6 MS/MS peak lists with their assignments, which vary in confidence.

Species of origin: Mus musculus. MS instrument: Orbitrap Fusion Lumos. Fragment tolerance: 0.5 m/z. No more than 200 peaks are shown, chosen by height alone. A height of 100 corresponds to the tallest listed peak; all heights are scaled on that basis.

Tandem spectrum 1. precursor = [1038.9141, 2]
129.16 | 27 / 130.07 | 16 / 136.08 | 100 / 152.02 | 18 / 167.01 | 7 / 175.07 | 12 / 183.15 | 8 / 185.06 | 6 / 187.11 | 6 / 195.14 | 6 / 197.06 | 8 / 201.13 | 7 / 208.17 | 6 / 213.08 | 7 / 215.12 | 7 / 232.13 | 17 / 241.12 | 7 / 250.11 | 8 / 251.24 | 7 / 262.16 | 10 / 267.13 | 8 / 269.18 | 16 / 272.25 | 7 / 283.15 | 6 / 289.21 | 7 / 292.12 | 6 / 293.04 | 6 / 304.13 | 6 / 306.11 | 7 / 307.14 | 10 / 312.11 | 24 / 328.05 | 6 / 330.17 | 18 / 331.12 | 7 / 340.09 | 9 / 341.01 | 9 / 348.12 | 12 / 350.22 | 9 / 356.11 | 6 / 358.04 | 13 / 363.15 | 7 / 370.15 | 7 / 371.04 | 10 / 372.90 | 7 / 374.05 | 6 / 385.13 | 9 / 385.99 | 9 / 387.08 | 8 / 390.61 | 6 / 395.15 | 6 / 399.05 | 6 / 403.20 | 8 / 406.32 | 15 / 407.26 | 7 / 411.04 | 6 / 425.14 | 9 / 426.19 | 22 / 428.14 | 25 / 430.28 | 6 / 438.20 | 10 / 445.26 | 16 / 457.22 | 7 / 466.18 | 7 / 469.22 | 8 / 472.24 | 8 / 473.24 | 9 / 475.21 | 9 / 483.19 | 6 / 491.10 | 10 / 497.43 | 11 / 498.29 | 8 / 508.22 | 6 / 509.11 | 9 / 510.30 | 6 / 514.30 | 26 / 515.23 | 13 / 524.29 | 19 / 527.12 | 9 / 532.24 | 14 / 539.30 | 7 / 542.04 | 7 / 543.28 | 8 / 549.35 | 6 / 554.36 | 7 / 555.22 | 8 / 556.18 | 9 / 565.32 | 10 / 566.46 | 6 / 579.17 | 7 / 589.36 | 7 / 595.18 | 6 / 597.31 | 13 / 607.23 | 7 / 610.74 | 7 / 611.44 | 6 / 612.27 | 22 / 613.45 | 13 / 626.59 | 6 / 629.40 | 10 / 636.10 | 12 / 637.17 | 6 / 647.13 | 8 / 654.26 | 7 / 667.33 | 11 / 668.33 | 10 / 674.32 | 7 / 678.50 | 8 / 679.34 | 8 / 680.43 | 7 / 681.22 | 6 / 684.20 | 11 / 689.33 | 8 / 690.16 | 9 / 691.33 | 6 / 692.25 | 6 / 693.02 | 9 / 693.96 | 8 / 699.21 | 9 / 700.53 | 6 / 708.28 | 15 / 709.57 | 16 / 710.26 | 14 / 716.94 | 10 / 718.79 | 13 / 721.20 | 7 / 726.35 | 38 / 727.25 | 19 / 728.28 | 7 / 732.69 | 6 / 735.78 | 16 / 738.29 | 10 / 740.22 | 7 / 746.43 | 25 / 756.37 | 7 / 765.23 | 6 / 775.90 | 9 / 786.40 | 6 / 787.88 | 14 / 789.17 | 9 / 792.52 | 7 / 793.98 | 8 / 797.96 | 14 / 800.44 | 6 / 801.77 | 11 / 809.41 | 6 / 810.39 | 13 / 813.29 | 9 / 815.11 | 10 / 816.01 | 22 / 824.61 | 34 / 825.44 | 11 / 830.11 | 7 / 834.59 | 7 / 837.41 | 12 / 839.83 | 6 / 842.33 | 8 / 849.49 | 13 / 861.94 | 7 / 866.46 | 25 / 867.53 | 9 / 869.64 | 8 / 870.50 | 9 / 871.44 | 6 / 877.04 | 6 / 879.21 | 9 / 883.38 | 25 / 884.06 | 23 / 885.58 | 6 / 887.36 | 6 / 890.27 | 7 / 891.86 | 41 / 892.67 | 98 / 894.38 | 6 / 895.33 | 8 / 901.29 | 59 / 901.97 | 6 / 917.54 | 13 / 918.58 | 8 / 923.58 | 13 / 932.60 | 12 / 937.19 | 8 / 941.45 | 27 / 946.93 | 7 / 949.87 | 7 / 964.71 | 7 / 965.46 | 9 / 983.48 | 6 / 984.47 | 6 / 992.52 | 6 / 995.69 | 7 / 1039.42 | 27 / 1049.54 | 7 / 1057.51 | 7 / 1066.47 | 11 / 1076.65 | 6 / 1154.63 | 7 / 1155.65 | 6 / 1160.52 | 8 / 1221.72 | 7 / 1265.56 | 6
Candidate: YKNS[Phospho]LETVGT[Phospho]PDS[Phospho]GRGR, 40%; YKNS[Phospho]LET[Phospho]VGT[Phospho]PDSGRGR, 30%; Y[Phospho]KNSLET[Phospho]VGT[Phospho]PDSGRGR, 15%; Y[Phospho]KNSLETVGT[Phospho]PDS[Phospho]GRGR, 5%
The site of the modification is ambiguous.
Species: Mus musculus
Explained peaks (first sequence): 175.07 = y1, 232.13 = y2, 445.26 = y4, 612.27 = y5, 824.61 = y7, 292.12 = b2, 406.32 = b3, 215.12 = y2-NH3, 514.30 = y5-H3PO4, 629.40 = y6-H3PO4, 710.26 = y6-NH3, 726.35 = y7-H3PO4, 475.21 = b4-H3PO4, 555.22 = b4-H2O, 556.18 = b4-NH3, 917.54 = b8-H3PO4, 825.44 = y7 13C, 918.58 = b8-H3PO4 13C

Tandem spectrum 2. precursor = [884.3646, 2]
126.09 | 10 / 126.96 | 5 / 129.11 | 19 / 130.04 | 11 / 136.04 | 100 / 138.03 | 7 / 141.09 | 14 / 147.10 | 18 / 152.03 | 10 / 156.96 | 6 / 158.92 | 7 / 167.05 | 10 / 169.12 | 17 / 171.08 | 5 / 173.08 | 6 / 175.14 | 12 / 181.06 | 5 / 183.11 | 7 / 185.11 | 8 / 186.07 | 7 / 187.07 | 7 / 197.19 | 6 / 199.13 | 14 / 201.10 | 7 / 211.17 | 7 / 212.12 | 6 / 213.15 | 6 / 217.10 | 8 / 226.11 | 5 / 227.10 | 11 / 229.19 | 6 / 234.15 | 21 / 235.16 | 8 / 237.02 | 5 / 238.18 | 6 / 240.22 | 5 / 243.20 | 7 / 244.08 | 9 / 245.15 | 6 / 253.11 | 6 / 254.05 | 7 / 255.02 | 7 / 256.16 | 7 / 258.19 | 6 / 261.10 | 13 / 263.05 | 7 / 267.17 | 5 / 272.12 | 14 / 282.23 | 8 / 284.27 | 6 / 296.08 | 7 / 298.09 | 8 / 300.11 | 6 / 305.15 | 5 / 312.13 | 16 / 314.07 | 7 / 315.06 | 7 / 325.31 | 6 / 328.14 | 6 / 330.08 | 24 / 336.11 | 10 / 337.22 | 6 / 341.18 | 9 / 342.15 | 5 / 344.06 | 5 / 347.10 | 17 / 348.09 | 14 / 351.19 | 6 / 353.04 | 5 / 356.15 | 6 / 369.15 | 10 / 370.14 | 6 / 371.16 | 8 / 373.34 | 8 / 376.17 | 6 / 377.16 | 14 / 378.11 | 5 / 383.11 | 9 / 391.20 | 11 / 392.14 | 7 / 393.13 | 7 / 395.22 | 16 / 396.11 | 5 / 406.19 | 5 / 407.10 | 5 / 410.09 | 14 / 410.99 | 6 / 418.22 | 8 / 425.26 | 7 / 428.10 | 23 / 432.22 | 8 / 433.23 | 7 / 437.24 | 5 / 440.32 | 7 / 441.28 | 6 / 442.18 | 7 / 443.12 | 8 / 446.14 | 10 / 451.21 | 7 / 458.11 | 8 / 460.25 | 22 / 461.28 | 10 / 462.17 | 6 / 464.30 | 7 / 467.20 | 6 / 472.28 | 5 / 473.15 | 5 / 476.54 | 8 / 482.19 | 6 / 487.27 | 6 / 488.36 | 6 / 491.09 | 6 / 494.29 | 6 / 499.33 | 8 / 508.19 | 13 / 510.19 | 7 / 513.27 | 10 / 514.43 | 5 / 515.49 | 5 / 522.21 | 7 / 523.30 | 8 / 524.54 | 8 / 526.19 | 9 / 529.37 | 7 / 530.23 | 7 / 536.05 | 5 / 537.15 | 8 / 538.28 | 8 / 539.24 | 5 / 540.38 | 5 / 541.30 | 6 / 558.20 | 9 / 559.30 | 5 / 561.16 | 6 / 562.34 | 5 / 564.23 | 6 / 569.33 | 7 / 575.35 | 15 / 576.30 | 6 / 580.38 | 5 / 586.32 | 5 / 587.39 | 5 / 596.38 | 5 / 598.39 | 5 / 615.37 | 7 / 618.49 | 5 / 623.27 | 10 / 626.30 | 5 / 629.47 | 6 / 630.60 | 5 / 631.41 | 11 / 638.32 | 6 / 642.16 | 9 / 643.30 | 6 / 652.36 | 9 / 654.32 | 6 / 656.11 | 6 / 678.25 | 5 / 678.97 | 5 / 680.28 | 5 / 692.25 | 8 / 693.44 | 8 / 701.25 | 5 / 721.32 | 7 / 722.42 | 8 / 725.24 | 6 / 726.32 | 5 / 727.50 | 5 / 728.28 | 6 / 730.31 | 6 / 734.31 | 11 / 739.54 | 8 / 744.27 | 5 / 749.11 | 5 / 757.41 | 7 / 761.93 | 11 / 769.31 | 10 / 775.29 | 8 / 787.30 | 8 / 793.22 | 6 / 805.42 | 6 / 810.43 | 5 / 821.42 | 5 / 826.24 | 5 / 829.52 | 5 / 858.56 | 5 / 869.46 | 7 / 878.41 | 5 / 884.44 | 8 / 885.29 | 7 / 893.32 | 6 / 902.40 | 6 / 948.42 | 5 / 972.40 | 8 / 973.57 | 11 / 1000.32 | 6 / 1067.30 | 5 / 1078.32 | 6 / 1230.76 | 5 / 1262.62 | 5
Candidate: APS[Phospho]SDEECFFDLLSK, 70%; APSS[Phospho]DEECFFDLLSK, 30%
The site of the modification is ambiguous.
Species: Mus musculus
Explained peaks (first sequence): 147.10 = y1, 234.15 = y2, 347.10 = y3, 460.25 = y4, 575.35 = y5, 722.42 = y6, 869.46 = y7, 169.12 = b2, 336.11 = b3, 129.11 = y1-H2O, 217.10 = y2-NH3, 238.18 = b3-H3PO4, 948.42 = b9-H3PO4, 141.09 = a2, 395.22 = a4, 510.19 = a5, 576.30 = y5 13C

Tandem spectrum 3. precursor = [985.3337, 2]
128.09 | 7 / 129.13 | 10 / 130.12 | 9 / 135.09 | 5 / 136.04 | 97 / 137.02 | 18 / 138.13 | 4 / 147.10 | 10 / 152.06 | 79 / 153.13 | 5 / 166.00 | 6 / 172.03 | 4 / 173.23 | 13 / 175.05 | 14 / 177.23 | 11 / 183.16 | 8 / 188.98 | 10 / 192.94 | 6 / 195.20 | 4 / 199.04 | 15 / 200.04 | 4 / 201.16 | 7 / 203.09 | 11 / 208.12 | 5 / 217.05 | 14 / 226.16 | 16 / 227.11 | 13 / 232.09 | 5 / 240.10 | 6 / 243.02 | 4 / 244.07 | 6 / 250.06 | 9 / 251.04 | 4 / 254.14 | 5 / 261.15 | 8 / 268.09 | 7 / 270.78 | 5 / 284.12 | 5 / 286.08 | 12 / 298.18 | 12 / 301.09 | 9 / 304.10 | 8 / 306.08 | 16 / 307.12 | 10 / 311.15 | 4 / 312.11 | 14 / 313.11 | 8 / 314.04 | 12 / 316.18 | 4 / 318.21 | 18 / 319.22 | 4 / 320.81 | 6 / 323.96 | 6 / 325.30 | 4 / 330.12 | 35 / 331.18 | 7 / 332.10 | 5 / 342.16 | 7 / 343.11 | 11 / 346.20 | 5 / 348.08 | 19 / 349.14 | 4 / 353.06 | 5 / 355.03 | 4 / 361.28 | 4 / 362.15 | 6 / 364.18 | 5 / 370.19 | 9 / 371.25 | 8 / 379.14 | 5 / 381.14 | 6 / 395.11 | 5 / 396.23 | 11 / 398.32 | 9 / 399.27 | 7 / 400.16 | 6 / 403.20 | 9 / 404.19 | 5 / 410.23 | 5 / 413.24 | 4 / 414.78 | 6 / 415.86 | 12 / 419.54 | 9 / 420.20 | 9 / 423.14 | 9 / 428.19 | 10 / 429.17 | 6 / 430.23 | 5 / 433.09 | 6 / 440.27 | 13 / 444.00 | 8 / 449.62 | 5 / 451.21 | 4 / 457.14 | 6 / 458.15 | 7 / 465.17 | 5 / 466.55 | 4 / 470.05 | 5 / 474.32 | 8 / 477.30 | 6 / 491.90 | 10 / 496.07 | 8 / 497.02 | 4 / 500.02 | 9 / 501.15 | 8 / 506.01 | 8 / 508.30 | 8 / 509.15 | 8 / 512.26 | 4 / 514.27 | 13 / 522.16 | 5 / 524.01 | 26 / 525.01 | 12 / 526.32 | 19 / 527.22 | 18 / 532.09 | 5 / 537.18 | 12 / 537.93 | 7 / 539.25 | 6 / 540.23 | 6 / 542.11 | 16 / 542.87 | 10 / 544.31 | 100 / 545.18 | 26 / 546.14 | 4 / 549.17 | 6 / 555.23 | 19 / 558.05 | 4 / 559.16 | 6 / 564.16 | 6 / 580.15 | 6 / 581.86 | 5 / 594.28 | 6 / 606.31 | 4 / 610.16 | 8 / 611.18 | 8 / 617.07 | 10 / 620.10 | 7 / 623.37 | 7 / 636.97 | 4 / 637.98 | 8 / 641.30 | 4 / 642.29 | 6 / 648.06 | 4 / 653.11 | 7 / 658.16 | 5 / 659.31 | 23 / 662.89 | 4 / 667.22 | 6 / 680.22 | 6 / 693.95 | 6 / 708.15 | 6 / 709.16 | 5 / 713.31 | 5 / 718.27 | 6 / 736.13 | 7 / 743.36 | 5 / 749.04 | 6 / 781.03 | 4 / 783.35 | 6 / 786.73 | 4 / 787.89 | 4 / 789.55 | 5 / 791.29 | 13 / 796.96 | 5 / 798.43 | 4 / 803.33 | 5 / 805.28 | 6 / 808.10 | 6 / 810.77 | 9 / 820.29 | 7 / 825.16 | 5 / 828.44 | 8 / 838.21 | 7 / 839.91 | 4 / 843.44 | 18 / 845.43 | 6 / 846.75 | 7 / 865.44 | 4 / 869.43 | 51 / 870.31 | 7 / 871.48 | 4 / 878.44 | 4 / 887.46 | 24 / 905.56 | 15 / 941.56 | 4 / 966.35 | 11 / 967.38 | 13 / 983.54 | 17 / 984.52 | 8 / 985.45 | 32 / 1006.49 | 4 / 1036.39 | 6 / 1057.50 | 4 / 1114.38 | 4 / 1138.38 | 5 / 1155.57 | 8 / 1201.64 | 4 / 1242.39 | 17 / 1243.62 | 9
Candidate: unknown

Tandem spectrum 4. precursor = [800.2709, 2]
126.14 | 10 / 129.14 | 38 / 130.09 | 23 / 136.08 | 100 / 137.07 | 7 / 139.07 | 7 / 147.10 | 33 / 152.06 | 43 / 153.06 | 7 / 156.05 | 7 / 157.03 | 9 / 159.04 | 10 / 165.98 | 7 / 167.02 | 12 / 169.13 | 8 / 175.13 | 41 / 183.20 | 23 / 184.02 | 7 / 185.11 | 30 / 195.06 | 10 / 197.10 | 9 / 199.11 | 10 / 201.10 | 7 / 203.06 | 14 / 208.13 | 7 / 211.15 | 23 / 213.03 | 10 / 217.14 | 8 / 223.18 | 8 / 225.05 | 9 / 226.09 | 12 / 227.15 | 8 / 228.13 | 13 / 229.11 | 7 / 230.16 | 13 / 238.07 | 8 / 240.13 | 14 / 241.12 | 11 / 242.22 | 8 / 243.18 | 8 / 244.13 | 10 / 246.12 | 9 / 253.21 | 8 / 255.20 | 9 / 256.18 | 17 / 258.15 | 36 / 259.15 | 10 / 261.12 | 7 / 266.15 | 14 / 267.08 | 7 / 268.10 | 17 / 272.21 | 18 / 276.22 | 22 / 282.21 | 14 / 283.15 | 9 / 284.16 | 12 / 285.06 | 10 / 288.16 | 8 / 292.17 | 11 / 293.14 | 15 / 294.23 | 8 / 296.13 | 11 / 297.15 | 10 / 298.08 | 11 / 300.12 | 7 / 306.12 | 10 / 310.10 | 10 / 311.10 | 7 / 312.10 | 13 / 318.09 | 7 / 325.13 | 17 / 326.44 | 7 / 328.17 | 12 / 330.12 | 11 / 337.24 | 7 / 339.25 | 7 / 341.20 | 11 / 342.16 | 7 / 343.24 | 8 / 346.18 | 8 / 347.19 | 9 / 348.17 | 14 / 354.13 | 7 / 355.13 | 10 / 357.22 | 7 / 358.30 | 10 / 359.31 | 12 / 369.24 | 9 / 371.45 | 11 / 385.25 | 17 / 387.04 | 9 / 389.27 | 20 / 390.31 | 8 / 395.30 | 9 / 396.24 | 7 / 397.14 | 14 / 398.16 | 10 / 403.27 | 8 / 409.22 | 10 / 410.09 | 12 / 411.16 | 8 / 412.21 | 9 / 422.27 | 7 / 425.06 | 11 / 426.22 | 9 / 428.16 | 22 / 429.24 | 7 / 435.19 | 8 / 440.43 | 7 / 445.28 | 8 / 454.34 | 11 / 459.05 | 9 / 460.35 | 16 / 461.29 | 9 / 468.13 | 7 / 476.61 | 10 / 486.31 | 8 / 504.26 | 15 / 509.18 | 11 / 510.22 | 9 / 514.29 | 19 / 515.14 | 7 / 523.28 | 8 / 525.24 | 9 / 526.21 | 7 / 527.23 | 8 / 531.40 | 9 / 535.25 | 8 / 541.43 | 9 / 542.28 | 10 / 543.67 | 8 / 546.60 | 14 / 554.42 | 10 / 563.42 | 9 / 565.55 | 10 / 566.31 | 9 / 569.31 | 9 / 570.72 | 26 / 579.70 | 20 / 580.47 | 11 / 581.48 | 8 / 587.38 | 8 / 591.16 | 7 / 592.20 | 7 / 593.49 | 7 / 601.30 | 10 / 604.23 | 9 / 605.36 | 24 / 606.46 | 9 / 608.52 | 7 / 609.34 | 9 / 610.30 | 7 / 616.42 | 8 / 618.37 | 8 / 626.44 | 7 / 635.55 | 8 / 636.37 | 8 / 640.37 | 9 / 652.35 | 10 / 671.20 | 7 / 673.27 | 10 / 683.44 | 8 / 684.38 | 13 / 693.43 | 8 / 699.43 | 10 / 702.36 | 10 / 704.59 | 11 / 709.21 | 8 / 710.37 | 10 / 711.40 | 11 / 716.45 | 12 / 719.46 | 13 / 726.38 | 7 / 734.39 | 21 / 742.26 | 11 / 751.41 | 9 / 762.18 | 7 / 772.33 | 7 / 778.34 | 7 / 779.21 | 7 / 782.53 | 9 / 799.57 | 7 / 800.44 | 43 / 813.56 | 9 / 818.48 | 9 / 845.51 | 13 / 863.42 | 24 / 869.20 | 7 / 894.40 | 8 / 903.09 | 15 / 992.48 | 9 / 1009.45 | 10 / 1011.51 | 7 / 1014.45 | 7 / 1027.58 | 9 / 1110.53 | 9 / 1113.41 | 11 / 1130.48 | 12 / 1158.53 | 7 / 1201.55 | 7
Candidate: DSAS[Phospho]S[Phospho]EEETDLEK, 60%; DS[Phospho]AS[Phospho]SEEETDLEK, 20%; DS[Phospho]ASS[Phospho]EEETDLEK, 15%
The site of the modification is ambiguous.
Species: Mus musculus
Explained peaks (first sequence): 147.10 = y1, 276.22 = y2, 389.27 = y3, 504.26 = y4, 605.36 = y5, 734.39 = y6, 863.42 = y7, 992.48 = y8, 203.06 = b2, 129.14 = y1-H2O, 258.15 = y2-H2O, 486.31 = y4-H2O, 587.38 = y5-H2O, 185.11 = b2-H2O, 256.18 = b3-H2O, 343.24 = b4-H3PO4, 1113.41 = b10-H3PO4, 175.13 = a2, 246.12 = a3, 606.46 = y5 13C

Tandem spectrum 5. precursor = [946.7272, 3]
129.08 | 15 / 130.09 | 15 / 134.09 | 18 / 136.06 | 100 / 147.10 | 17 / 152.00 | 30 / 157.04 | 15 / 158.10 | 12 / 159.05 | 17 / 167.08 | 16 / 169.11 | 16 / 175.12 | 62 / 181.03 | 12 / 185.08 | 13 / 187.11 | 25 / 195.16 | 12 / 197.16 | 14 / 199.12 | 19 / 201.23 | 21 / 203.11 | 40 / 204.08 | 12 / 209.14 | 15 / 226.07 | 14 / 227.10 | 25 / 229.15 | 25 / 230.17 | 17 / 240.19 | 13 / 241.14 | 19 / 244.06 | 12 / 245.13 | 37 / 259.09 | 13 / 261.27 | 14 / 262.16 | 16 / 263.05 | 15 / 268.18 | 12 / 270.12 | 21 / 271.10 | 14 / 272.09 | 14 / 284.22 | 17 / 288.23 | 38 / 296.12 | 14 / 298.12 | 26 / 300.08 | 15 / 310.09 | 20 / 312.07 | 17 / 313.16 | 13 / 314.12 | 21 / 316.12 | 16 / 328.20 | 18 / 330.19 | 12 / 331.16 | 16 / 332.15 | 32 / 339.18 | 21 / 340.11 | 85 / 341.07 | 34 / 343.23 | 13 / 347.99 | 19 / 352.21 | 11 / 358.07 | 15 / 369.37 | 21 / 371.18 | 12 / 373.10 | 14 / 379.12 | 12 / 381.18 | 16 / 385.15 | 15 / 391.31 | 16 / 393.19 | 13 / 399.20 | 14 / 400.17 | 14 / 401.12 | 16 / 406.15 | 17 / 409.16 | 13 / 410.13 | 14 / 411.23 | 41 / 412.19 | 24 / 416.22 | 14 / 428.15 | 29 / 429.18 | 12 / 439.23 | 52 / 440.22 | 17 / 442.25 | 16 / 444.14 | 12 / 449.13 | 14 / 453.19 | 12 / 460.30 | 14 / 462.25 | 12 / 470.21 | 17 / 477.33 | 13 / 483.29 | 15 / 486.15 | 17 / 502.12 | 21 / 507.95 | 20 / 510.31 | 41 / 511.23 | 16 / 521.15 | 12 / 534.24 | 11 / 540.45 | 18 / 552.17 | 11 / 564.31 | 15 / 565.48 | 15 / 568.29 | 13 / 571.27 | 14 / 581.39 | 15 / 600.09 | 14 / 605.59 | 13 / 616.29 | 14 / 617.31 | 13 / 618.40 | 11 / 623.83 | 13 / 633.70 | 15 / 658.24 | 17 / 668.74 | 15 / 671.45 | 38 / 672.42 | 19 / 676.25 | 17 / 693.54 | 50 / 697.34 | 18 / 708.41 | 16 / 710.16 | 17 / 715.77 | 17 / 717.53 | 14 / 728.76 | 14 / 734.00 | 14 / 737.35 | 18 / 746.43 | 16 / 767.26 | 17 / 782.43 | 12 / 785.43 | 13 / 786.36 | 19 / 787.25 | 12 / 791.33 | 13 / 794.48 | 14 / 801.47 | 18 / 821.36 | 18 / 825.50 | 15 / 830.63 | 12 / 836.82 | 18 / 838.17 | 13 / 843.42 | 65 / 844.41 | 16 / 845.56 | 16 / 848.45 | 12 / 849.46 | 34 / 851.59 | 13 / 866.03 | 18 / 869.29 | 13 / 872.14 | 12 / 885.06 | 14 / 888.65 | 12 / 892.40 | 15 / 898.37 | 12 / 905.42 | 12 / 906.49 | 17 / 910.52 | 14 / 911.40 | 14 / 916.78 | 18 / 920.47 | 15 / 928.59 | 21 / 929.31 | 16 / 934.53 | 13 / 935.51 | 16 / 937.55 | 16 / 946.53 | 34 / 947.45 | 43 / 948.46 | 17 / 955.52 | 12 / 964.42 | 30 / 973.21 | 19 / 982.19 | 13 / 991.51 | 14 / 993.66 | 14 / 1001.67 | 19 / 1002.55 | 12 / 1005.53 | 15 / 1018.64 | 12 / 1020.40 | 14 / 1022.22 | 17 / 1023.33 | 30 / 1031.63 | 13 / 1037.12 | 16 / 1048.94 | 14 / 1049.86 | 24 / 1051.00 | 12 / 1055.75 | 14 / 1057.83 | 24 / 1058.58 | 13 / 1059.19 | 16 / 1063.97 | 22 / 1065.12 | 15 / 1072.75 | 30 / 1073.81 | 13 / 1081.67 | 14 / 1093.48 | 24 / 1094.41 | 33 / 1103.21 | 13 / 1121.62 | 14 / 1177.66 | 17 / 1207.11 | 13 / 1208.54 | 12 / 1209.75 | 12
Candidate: unassigned

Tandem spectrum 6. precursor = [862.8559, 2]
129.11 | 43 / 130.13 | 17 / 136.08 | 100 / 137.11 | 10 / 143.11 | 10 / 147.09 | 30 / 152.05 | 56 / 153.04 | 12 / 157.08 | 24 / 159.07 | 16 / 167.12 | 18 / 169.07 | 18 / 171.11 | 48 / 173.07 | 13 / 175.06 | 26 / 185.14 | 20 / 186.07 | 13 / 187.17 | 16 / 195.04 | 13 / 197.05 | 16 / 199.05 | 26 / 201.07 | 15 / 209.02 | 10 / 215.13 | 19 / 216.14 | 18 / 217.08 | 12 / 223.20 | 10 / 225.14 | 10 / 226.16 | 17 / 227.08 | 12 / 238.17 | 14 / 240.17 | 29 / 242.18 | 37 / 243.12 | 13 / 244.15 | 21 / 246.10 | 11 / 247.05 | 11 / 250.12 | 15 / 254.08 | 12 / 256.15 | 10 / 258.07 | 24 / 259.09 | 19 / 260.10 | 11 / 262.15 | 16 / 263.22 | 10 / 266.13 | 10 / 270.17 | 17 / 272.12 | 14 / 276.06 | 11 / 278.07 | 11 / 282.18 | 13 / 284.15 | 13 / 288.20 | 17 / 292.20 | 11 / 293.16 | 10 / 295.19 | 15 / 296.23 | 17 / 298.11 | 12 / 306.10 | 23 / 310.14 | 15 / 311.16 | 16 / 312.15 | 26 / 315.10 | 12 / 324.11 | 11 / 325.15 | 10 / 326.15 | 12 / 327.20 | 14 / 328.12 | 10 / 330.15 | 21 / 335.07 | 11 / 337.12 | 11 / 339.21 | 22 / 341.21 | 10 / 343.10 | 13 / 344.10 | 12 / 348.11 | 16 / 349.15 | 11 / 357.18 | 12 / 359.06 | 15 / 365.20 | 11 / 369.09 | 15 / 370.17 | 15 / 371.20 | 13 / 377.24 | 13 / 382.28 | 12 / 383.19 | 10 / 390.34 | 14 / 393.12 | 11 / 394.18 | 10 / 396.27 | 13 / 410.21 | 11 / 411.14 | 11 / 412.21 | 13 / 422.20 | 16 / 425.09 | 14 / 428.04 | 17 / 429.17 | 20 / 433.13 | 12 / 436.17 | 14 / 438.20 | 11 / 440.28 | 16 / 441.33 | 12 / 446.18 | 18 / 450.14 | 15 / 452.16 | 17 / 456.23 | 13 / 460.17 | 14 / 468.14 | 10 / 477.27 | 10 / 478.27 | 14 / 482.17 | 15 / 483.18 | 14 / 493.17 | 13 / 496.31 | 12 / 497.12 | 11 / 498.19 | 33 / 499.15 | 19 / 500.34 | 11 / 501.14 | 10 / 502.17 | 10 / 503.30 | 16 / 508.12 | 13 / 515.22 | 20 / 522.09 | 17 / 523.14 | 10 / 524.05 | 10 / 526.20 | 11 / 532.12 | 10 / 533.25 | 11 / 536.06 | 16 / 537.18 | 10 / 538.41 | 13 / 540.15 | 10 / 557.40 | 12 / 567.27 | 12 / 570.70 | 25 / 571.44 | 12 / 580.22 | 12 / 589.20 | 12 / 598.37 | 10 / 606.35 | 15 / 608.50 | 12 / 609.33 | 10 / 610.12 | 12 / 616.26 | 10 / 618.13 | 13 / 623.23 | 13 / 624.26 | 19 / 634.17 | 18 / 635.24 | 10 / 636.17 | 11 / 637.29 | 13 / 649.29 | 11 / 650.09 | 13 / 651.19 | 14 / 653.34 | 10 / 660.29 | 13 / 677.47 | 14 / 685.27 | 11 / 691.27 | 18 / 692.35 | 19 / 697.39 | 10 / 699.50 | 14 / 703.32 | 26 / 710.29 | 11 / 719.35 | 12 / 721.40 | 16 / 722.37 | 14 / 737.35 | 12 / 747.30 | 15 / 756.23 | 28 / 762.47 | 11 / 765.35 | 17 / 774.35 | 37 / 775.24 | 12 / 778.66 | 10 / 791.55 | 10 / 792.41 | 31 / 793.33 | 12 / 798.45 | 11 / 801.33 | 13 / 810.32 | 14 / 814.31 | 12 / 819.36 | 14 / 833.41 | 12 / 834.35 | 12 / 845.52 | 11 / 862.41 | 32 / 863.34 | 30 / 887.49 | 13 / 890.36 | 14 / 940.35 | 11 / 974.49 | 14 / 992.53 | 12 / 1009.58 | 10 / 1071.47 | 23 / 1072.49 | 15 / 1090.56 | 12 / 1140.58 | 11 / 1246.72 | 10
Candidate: LGAES[Phospho]PSIASTSS[Phospho]TEK, 40%; LGAESPS[Phospho]IASTSS[Phospho]TEK, 15%; LGAES[Phospho]PSIASTS[Phospho]STEK, 15%; LGAESPS[Phospho]IASTS[Phospho]STEK, 5%
The site of the modification is ambiguous.
Explained peaks (first sequence): 147.09 = y1, 276.06 = y2, 377.24 = y3, 819.36 = y7, 890.36 = y8, 1090.56 = y10, 171.11 = b2, 242.18 = b3, 129.11 = y1-H2O, 533.25 = y5-H3PO4, 721.40 = y7-H3PO4, 792.41 = y8-H3PO4, 992.53 = y10-H3PO4, 440.28 = b5-H3PO4, 624.26 = b7-H3PO4, 737.35 = b8-H3PO4, 143.11 = a2, 793.33 = y8-H3PO4 13C